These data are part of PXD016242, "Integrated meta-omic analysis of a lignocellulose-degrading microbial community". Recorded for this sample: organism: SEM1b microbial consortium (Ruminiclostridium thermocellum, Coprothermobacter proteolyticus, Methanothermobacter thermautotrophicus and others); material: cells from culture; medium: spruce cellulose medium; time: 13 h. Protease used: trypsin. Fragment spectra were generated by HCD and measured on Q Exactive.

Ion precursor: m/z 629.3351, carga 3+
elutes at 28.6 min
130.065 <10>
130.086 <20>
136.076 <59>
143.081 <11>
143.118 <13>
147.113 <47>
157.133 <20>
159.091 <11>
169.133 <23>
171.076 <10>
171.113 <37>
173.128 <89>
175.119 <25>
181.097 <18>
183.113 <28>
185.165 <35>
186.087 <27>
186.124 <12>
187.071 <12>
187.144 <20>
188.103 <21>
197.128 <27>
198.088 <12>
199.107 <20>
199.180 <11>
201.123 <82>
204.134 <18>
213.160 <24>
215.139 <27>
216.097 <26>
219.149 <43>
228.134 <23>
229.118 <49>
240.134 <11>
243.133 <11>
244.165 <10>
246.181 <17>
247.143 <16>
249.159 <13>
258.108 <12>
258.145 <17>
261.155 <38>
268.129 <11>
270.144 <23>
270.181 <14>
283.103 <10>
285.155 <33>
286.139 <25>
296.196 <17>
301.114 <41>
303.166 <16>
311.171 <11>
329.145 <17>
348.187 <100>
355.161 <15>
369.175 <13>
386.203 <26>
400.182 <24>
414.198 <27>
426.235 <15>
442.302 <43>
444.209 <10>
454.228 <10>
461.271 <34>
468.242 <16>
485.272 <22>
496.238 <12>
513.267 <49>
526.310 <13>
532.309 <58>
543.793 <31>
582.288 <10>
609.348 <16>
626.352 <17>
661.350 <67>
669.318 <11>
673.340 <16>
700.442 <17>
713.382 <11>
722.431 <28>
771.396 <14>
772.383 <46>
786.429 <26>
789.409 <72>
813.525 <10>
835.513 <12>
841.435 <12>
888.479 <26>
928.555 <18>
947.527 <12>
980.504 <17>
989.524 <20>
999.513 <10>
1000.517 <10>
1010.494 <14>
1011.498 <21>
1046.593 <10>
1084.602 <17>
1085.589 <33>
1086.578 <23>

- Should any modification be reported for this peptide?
  No, none to report.

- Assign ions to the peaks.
  348.187 (y4) | 201.123 (a2) | 789.409 (y8) | 661.350 (y7) | 532.309 (y6) | 513.267 (b5) | 229.118 (b2) | 147.113 (y1) | 772.383 (y8-NH3) | 301.114 (DGQ internal) | 261.155 (y3) | 461.271 (y5) | 285.155 (GQV internal) | 543.793 (y11++) | 414.198 (b4) | 888.479 (y9) | 386.203 (y8-H2O++) | 286.139 (b3) | 400.182 (DGQV internal) | 1086.578 (y11) | 485.272 (a5) | 130.086 (y1-NH3) | 989.524 (y10) | 204.134 (y2) | 329.145 (QEA internal) | 626.352 (b6) | 980.504 (b10-H2O) | 258.145 (a3) | 426.235 (PTVQ internal) | 771.396 (y8-H2O) | 496.238 (b5-NH3) | 186.124 (y2-H2O) | 268.129 (b3-H2O) | 713.382 (b7)

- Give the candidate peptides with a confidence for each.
    LDGQVISSPTVQEAISGGK 0.99

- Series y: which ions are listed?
  y1, y2, y3, y4, y5, y6, y7, y8, y9, y10 and y11.

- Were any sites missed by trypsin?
  Missed cleavages: none.

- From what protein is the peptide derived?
  Protein-export membrane protein SecD (secD, B5Y8Y2, Coprothermobacter proteolyticus), residues 196 to 214.

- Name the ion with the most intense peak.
  Peak m/z 348.187 -> y4: the last 4 residues (SGGK), charge 1+.